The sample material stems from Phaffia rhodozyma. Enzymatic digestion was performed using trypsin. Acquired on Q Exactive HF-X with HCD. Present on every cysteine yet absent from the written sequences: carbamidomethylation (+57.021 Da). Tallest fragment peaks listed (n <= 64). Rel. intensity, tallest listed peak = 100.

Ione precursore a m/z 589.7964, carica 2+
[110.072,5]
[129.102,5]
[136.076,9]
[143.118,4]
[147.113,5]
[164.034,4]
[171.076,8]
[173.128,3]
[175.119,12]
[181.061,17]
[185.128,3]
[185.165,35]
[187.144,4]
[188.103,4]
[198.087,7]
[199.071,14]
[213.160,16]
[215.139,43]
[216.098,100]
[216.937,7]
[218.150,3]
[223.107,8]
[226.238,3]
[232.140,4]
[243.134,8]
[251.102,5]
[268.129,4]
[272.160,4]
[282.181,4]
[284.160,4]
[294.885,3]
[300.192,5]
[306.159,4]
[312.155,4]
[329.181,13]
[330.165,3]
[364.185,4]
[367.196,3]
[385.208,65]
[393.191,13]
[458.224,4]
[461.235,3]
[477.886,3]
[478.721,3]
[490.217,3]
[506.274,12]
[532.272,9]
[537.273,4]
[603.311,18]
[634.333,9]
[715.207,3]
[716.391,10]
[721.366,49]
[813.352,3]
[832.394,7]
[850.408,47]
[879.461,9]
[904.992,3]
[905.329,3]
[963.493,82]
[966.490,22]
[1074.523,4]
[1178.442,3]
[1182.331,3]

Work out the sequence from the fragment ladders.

The 2+ precursor at m/z 589.7964 corresponds to a neutral mass of 1177.578 Da.

y ions, from the C-terminus, starting at water plus a proton (19.018):
y1 175.119: +156.101 = R
y2 306.159: +131.040 = M
y3 393.191: +87.032 = S
y4 506.274: +113.083 = L/I
y5 634.333: +128.059 = Q
y6 721.366: +87.033 = S
y7 850.408: +129.042 = E
y8 963.493: +113.085 = L/I
MH+ - last y ion: 215.09 = a gap that may be N + T, or Q + S (this step gives no order)

b series (read from the N-terminus; start 1.007, a proton):
b2 216.098: +215.091 = a gap that may be N + T, or Q + S (this step gives no order)
b3 329.181: +113.083 = L/I
b4 458.224: +129.043 = E

What the steps support is {215.091}LESQLSMR; they leave the rest open. Each L may be isoleucine.

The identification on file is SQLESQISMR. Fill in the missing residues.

Gap 215.091 -> SQ (215.091)
Total: 1177.576 Da calculated, 1177.578 Da from the precursor.

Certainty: 0.99
Explained peaks: b2 (216.098), y8 (963.493), y6 (721.366), y7 (850.408), internal-LE-CO (215.139), b2-NH3 (199.071), y3 (393.191), b3 (329.181), y1 (175.119), y4 (506.274), y5 (634.333), internal-LE (243.134), b2-H2O (198.087), y7-H2O (832.394), b3-NH3 (312.155), y2 (306.159), y9-NH3 (1074.523), b4 (458.224), a2 (188.103), y9-H2O++ (537.273), internal-LES (330.165)